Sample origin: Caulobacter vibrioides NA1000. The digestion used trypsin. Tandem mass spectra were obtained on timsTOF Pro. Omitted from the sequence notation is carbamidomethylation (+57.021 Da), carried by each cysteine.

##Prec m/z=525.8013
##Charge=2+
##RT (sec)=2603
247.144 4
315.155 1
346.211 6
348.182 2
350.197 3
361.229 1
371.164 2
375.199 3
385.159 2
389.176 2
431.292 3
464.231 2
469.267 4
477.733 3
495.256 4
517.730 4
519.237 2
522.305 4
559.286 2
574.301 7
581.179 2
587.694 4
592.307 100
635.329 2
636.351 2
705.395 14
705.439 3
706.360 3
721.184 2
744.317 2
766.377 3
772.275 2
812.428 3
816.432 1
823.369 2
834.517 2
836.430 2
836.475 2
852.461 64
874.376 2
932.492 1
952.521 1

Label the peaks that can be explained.
y5 495.26, y6 +P 592.31, y7 +I 705.40, y8 +F 852.46, b3 +VVF 346.21, y6-H2O 574.30, int(VF) 247.14

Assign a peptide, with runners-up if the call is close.
VVFIPFSGGK
Estimated probability: 0.99
Next best: none close

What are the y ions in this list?
y5, y6, y7 and y8.

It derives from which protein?
L-sorbosone dehydrogenase (CCNA_00817, A0A0H3C4N5), residues 382 to 391.